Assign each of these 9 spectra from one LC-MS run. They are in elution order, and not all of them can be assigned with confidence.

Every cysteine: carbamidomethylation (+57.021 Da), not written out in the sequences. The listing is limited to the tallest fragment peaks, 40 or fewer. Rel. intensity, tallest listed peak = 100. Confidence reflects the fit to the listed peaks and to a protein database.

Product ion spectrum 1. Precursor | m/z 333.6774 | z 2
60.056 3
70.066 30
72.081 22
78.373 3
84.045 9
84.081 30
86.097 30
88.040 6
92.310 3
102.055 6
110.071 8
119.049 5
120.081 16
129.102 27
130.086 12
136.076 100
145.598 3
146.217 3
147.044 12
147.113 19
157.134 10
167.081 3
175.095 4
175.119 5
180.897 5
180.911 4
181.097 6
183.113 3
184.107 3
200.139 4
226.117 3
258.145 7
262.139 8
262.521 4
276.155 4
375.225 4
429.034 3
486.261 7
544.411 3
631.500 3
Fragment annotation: nothing assigned
Assignment: unidentified

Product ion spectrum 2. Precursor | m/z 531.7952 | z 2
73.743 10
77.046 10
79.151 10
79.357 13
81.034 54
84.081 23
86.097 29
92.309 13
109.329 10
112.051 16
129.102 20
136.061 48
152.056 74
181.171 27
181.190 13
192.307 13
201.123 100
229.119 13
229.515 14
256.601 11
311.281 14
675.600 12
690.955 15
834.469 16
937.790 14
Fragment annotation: nothing assigned
Assignment: unknown

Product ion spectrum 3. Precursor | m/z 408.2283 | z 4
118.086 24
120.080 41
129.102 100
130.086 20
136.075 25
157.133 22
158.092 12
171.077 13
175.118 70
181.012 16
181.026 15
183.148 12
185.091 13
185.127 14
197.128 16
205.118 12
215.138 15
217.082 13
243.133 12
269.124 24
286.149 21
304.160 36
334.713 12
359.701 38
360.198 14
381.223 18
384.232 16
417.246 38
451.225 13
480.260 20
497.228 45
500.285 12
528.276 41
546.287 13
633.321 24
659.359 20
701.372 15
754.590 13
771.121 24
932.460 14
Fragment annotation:
mz,ion
157.133,a2
158.092,y1-NH3
175.118,y1
185.127,b2
286.149,y2-H2O
304.160,y2
417.246,y3
528.276,y4-H2O
546.287,y4
633.321,y5
659.359,y11(2+)
Assignment: LAQLRKASESELER
Reliability: high, 98%
Molecular formula: C68H120N22O24
Monoisotopic mass: 1628.8846 Da
Error: -0.3 ppm
Protein's organism: Mus musculus
Residues the ladder does not order: L1-A2, L4-E9

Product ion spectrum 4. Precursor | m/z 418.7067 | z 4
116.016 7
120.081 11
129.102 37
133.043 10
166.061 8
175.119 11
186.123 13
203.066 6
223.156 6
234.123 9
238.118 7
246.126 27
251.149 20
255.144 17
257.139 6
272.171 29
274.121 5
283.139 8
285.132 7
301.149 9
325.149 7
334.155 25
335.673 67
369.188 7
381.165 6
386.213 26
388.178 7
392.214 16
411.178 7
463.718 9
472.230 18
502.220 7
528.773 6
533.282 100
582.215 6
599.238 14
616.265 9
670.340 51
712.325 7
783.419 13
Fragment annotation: nothing assigned
Assignment: unknown

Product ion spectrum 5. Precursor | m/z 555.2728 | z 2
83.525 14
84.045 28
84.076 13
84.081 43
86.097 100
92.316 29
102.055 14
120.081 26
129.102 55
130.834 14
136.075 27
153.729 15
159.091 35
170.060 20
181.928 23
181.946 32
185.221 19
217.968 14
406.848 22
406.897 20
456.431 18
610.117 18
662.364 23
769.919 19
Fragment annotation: nothing assigned
Assignment: no peptide assigned

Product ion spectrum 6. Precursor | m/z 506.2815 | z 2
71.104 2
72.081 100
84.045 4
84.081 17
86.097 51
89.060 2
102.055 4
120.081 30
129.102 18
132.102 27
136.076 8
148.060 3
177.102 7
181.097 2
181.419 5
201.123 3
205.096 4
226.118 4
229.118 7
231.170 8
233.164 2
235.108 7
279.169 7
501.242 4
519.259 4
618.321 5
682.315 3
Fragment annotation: nothing assigned
Assignment: not identified

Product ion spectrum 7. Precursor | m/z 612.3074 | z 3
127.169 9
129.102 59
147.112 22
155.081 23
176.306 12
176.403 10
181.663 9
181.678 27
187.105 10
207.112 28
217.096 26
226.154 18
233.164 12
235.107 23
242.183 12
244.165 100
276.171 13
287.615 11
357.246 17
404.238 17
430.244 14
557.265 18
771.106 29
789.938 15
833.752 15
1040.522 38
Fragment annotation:
mz,ion
129.102,y1-H2O
147.112,y1
155.081,internal PG
207.112,a2
217.096,b2-H2O
226.154,y2-H2O
235.107,b2
244.165,y2
276.171,internal FK
357.246,y3
430.244,internal PGFK
1040.522,y10
Assignment: FSMPGFKGEGPEVDIPK
Reliability: fairly high, 90%
Molecular formula: C84H127N19O25S
Monoisotopic mass: 1833.8971 Da
Error: +1.8 ppm
Protein's organism: Mus musculus
Residues the ladder does not order: F1-S2, M3-K7, G8-D14

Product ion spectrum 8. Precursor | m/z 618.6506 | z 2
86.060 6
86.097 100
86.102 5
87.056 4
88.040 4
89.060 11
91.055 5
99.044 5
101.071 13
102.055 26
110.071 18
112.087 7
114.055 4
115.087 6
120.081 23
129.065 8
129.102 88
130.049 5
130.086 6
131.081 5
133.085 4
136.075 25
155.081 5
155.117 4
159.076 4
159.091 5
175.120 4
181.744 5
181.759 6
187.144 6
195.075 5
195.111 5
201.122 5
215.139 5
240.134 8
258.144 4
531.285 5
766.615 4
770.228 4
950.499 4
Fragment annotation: nothing assigned
Assignment: no confident match

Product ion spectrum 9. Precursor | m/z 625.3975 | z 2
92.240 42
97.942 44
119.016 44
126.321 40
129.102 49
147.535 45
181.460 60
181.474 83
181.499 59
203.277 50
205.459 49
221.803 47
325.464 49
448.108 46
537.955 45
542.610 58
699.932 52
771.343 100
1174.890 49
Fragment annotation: nothing assigned
Assignment: unknown

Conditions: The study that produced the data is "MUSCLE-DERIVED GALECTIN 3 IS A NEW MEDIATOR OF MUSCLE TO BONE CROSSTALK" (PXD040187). Species sampled: Mus musculus. Cell proteins acetone-precipitated, dissolved in urea, trypsin-digested, reduced with DTT, alkylated with IAA, C18 cleanup; C18 Hypersil Gold 90 min gradient; Q Exactive DDA top7, CID with ion-trap fragment spectra; spectral counting. Protein digestion was performed with trypsin. Tandem mass spectra were obtained on Q Exactive.